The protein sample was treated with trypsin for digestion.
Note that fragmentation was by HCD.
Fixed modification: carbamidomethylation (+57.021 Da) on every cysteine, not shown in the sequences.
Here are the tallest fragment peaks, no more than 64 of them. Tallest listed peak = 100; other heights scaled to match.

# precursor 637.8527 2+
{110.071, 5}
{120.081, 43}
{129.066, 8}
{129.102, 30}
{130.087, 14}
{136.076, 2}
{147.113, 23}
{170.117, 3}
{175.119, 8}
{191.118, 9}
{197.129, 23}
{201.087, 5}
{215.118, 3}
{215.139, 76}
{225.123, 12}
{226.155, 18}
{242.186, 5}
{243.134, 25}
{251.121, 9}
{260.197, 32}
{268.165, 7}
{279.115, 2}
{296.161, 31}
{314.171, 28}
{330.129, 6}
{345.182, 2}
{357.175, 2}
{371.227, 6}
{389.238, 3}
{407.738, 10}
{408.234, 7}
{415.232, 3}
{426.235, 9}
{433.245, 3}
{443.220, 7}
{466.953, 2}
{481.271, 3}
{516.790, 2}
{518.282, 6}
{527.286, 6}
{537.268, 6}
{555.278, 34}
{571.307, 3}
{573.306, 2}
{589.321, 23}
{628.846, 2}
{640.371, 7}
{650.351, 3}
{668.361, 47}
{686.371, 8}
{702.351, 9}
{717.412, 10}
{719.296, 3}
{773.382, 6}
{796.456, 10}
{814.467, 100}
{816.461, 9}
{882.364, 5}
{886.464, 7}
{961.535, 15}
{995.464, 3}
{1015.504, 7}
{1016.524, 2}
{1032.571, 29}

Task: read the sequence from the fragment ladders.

Precursor m/z = 637.8527, charge = 2+, neutral mass = 1273.691 Da.

y series read C-terminus first; origin at water plus a proton (19.018):
y1 147.113: +128.095 = K
y2 260.197: +113.084 = L/I
y3 389.238: +129.041 = E
y4 518.282: +129.044 = E
y5 589.321: +71.039 = A
y6 717.412: +128.091 = K
y7 814.467: +97.055 = P
y8 961.535: +147.068 = F
y9 1032.571: +71.036 = A
Gap from the last y ion to MH+: 242.13 = a gap (could be E + L/I, or K + N, in either order)

b ions in order from the N-terminus, measured from a proton (1.007):
b2 243.134: +242.127 = a gap (could be E + L/I, or K + N, in either order)
b3 314.171: +71.037 = A
b 886.464: +572.293 = residues not identified by this step
b 1015.504: +129.040 = E
From the last b ion to the whole peptide (MH+ - H2O): 241.18 = a gap (could be K + L/I, in either order)

These singly charged ions give only part of the sequence: [gap 242.127]AFPKAEELK. Read L as L or I.

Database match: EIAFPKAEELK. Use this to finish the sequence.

EI accounts for the 242.127 gap (calc. 242.127).
Peptide mass: 1273.692 Da (calculated).

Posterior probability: 99%
Identified fragments: 120.081 is F immonium | 129.102 is y1-H2O | 130.087 is y1-NH3 | 147.113 is y1 | 201.087 is internal AE | 215.139 is a2 | 225.123 is b2-H2O | 226.155 is internal PK | 242.186 is y2-H2O | 243.134 is b2 | 260.197 is y2 | 296.161 is b3-H2O | 314.171 is b3 | 330.129 is internal AEE | 371.227 is y3-H2O | 389.238 is y3 | 407.738 is y7(2+) | 426.235 is internal PKAE | 481.271 is y8(2+) | 516.790 is y9(2+) | 518.282 is y4 | 555.278 is internal PKAEE | 571.307 is y5-H2O | 589.321 is y5 | 628.846 is parent-H2O(2+) | 668.361 is internal PKAEEL | 717.412 is y6 | 796.456 is y7-H2O | 814.467 is y7 | 886.464 is b8 | 961.535 is y8 | 1015.504 is b9 | 1032.571 is y9